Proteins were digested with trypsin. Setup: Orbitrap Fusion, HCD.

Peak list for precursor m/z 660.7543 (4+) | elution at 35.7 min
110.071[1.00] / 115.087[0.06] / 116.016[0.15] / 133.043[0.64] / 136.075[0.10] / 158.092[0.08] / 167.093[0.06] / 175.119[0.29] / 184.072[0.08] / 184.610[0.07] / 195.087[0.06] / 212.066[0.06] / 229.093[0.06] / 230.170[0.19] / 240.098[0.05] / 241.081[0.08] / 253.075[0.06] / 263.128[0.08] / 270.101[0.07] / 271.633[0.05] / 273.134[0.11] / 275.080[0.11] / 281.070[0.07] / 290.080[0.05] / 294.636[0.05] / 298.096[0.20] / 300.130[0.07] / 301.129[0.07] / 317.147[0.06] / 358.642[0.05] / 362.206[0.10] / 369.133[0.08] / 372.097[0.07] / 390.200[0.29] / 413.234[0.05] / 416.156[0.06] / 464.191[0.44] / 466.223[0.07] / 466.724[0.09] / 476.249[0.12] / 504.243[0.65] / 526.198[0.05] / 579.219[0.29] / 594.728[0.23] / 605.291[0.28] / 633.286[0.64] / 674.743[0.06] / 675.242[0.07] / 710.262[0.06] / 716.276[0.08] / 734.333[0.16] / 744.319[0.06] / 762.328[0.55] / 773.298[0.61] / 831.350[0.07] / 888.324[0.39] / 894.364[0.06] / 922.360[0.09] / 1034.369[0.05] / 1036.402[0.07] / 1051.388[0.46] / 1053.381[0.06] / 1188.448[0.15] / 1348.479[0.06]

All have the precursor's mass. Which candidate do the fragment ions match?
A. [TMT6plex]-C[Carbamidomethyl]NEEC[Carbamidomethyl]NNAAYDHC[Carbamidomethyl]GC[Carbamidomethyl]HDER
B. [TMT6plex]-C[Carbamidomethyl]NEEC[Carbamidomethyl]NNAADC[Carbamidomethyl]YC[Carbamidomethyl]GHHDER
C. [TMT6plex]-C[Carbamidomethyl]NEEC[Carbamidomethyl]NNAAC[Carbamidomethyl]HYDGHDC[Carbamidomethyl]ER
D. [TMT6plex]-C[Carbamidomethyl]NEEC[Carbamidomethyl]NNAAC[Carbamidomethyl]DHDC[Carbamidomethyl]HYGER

C = [TMT6plex]-C[Carbamidomethyl]NEEC[Carbamidomethyl]NNAAC[Carbamidomethyl]HYDGHDC[Carbamidomethyl]ER.

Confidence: 0.99
Peak identities:
110.071 → immonium H
504.243 → b2+
133.043 → immonium C(cam)
633.286 → b3+
773.298 → y6+
762.328 → b4+
1051.388 → y8+
464.191 → y3+
888.324 → y7+
175.119 → y1+
579.219 → y4+
390.200 → b1+
605.291 → a3+
594.728 → y9++
298.096 → int C[Carbamidomethyl]H
230.170 → intact tag
734.333 → a4+
1188.448 → y9+
476.249 → a2+
275.080 → int C[Carbamidomethyl]N
273.134 → int HY-CO
136.075 → immonium Y
362.206 → a1+
922.360 → b5+
716.276 → y5+
158.092 → y1-NH3+
369.133 → int AC[Carbamidomethyl]H
301.129 → int HY
1036.402 → b6+
270.101 → int C[Carbamidomethyl]H-CO
300.130 → int NNA
675.242 → y10++ 13C
710.262 → y11++
167.093 → int GH-CO
195.087 → int GH
894.364 → a5+
229.093 → int NN
1348.479 → y10+
416.156 → int HYD
674.743 → y10++
744.319 → b4-H2O+
358.642 → y5++
1034.369 → y8-NH3+
526.198 → y8++
290.080 → int EC[Carbamidomethyl]